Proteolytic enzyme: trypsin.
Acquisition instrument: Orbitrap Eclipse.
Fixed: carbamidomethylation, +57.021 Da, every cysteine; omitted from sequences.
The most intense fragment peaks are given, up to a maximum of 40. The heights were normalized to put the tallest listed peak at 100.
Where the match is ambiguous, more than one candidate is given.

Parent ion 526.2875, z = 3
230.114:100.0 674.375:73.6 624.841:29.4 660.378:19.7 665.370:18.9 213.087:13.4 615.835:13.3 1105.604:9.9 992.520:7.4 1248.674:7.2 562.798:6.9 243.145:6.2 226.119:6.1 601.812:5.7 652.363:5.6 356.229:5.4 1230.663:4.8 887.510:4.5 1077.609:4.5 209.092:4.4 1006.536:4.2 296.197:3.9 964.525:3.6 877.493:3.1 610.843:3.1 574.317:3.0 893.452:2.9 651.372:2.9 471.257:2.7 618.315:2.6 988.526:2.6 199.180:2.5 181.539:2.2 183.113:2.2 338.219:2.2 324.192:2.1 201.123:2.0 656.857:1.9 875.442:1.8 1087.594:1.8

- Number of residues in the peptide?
  The peptide is 13 residues long.

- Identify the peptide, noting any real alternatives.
  NKLDFLRPYTVPN
Estimated confidence: firm

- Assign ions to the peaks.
  internal TV-H2O at 183.11 | internal TV at 201.12 | y2-NH3 at 213.09 | b2-NH3 at 226.12 | y2 at 230.11 | b2 at 243.15 | b3-H2O at 338.22 | b3 at 356.23 | b4 at 471.26 | b9 2+ at 574.32 | b10-H2O 2+ at 615.84 | b10 2+ at 624.84 | b11-H2O 2+ at 665.37 | b11 2+ at 674.38 | b7 at 887.51 | b10-H2O at 1230.66 | b10 at 1248.67